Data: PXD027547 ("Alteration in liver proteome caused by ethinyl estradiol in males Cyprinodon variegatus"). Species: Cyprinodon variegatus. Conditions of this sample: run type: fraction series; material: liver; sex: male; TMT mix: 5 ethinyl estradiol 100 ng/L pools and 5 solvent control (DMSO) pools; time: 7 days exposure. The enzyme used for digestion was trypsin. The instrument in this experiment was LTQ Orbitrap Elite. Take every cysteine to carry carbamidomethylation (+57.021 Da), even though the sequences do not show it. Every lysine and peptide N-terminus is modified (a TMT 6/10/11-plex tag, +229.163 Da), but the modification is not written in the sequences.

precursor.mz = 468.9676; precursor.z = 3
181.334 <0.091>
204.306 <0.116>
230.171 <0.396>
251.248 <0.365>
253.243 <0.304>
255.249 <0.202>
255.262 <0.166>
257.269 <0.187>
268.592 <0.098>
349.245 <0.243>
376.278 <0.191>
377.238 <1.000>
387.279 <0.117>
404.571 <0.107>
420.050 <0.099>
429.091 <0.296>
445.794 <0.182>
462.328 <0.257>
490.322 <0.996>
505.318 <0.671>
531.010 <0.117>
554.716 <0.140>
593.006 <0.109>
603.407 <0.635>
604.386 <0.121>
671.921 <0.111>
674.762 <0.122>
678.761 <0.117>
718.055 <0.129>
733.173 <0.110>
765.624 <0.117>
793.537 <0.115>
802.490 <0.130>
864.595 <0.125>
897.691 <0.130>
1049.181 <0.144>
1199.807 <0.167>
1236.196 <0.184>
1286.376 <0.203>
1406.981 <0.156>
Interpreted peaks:
376.28: y(1) +K
505.32: y(2) +E
604.39: y(3) +V
802.49: y(5) +PT
377.24: b(1) +F
490.32: b(2) +I
603.41: b(3) +I
349.25: a(1)
462.33: a(2)
230.17: whole tag
Interpretation: FIIPTVEK, near certain, 99%
Calculated mass: 1403.8794 Da
Bonds covered: 6 of 7
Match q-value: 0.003
From protein: alcohol dehydrogenase (NADP(+)) (A0A3Q2FT72)
Location: 297-304